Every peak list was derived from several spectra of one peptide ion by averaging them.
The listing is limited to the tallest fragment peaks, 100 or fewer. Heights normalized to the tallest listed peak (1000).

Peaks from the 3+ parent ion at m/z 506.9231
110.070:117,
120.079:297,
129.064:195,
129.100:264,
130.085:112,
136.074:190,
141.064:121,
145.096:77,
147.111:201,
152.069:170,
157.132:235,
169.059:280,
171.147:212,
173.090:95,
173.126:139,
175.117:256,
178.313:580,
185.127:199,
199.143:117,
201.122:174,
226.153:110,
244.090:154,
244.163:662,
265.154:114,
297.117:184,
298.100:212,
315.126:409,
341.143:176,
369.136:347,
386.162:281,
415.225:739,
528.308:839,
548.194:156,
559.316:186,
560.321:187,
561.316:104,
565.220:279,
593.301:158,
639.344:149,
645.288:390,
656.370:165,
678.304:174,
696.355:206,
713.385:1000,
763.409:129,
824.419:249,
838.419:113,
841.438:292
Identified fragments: [(129.100, "y1-H2O"), (130.085, "y1-NH3"), (136.074, "imm. Y"), (147.111, "y1"), (169.059, "b2-NH3"), (226.153, "y2-H2O"), (244.090, "int(NE)"), (244.163, "y2"), (297.117, "b3-H2O"), (298.100, "b3-NH3"), (315.126, "b3"), (369.136, "b4-NH3"), (386.162, "b4"), (415.225, "y4"), (528.308, "y5"), (548.194, "b5-NH3"), (565.220, "b5"), (639.344, "y6-NH3"), (656.370, "y6"), (678.304, "b6"), (696.355, "y7-NH3"), (713.385, "y7"), (824.419, "y8-NH3"), (841.438, "y8")]
Putative IDs: {"ANEAY[Oxidation]LQGQLGNPK": 0.99}
Mods: oxidation on Y5 | Theoretical neutral mass: 1517.7474 Da | Share of listed intensity explained: 63% | Bonds covered: 10 of 13 | Taxon: Escherichia coli | Residues the ladder does not order: A1-E3, G11-N12

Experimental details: Sample: Escherichia coli. Acquired with HCD fragmentation.